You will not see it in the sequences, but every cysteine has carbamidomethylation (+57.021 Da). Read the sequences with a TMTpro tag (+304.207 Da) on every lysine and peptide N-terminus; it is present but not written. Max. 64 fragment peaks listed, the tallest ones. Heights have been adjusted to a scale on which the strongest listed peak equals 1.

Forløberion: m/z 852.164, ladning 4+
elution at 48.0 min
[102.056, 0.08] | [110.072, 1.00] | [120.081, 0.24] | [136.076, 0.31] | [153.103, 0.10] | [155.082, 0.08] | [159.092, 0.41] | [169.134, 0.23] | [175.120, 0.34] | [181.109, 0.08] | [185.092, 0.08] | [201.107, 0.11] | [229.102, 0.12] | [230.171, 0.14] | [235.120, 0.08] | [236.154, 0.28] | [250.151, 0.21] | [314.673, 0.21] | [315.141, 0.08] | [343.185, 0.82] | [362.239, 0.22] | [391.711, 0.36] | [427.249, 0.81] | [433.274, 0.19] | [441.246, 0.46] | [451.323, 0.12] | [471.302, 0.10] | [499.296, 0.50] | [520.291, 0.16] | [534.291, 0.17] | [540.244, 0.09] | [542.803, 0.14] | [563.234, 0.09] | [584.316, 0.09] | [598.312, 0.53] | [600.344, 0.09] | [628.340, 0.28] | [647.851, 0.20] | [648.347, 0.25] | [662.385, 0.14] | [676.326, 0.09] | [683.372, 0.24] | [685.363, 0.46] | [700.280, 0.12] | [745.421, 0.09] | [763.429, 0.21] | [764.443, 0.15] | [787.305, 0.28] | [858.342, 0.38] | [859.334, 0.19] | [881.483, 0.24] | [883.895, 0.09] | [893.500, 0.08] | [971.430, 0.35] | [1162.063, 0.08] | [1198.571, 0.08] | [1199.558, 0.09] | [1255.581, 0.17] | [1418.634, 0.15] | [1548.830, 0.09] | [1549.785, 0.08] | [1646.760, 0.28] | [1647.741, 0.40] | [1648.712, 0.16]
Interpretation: GHEGPVWQVAWAHPMYGNILASCSYDR
Reliability: 99%
Close rivals: -
Modifications: only the fixed ones | Elemental formula: C147[13C]7H222N40[15N]2O42S2 | Intensity explained: 68% | Cleavages seen: 20 of 26 | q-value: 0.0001 | Source protein: Protein SEC13 homolog (Sec13, Q9D1M0) | Organism: Mus musculus | Observed mass: 3404.627 Da | Order not shown by the fragments: W11-H13, P14-M15, N18-I19, S24-D26
Annotation: 102.06 -> imm E; 110.07 -> imm H; 136.08 -> imm Y; 155.08 -> int. GP; 159.09 -> imm W; 175.12 -> y1; 201.11 -> int. PM-CO; 229.10 -> int. PM; 235.12 -> int. HP; 250.15 -> b2 2+; 314.67 -> b3 2+; 343.19 -> b4 2+; 362.24 -> b1; 391.71 -> b5 2+; 441.25 -> b6 2+; 471.30 -> a2; 499.30 -> b2; 534.29 -> b7 2+; 540.24 -> y4; 563.23 -> int. PMYGN; 598.31 -> b8 2+; 600.34 -> a3; 628.34 -> b3; 647.85 -> b9 2+; 648.35 -> b9 2+ 13C; 683.37 -> b10 2+; 685.36 -> b4; 700.28 -> y5; 787.31 -> y6; 858.34 -> y7; 881.48 -> b6; 883.90 -> y15-NH3 2+; 971.43 -> y8; 1198.57 -> y10; 1255.58 -> y11; 1418.63 -> y12; 1646.76 -> y14

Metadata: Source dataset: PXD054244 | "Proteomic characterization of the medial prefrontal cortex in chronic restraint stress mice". The analysed material came from Mus musculus. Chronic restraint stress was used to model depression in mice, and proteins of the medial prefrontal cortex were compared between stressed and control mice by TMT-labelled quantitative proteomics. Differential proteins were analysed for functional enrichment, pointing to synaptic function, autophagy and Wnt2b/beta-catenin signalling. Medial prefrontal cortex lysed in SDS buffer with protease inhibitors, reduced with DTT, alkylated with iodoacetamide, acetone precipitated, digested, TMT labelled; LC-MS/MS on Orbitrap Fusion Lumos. Conditions of this sample: material: medial prefrontal cortex. Protease for the digest: trypsin. Recorded on Orbitrap Fusion Lumos.